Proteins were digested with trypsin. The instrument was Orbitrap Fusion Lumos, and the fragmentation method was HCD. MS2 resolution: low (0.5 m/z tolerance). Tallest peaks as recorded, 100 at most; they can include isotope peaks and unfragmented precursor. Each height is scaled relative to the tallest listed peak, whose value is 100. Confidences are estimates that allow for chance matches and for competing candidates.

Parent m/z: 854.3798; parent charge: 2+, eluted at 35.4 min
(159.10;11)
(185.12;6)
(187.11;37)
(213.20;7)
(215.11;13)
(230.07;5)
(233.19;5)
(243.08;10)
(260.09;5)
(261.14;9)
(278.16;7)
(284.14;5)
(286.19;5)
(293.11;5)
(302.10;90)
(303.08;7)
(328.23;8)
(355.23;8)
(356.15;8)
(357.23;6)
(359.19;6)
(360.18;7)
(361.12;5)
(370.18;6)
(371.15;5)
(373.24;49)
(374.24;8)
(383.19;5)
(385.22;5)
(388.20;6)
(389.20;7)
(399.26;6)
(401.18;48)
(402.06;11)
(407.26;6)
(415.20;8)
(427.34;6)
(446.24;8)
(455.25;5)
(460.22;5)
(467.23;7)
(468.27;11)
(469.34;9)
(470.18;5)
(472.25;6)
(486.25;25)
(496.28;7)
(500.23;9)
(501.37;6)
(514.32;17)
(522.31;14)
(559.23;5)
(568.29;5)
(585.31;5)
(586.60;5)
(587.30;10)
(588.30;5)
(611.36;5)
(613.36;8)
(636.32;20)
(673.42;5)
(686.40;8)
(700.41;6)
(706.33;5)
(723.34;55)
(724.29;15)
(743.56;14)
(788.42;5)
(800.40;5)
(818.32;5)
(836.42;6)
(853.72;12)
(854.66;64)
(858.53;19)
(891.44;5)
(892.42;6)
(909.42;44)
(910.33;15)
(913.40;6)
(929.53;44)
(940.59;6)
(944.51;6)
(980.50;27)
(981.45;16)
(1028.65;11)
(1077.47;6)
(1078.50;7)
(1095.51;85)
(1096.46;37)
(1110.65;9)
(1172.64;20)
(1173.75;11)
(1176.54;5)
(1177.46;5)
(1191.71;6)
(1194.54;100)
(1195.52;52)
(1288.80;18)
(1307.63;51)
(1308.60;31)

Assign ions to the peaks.
278.16 = y2 +MK | 407.26 = y3 +E | 522.31 = y4 +D | 636.32 = y5 +N | 723.34 = y6 +S | 909.42 = y7 +W | 455.25 = y7 2+ | 980.50 = y8 +A | 1095.51 = y9 +D | 1194.54 = y10 +V | 1307.63 = y11 +I | 187.11 = b2 +GE | 302.10 = b3 +D | 401.18 = b4 +V | 514.32 = b5 +I | 613.36 = b6 +V | 260.09 = y2-H2O | 261.14 = y2-NH3 | 389.20 = y3-H2O | 706.33 = y6-NH3 | 891.44 = y7-H2O | 892.42 = y7-NH3 | 446.24 = y7-H2O 2+ | 1077.47 = y9-H2O | 1078.50 = y9-NH3 | 1176.54 = y10-H2O | 1177.46 = y10-NH3 | 284.14 = b3-H2O | 383.19 = b4-H2O | 496.28 = b5-H2O | 373.24 = a4 | 486.25 = a5 | 585.31 = a6 | 700.41 = a7 | 402.06 = b4 M+1 | 724.29 = y6 M+1 | 910.33 = y7 M+1 | 981.45 = y8 M+1 | 1096.46 = y9 M+1 | 1195.52 = y10 M+1 | 1308.60 = y11 M+1

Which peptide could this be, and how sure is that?
GEDVIVDAWSNDEMK, firm

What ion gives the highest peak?
At m/z 1194.54 the ion is y10, which denotes the last 10 residues (VDAWSNDEMK), charge 1+.

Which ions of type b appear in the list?
b2, b3, b4, b5 and b6.

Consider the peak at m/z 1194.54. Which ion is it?
m/z 1194.54 is due to y10, that is, the last 10 residues (VDAWSNDEMK), charge 1+.

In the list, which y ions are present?
y2, y3, y4, y5, y6, y7, y8, y9, y10 and y11.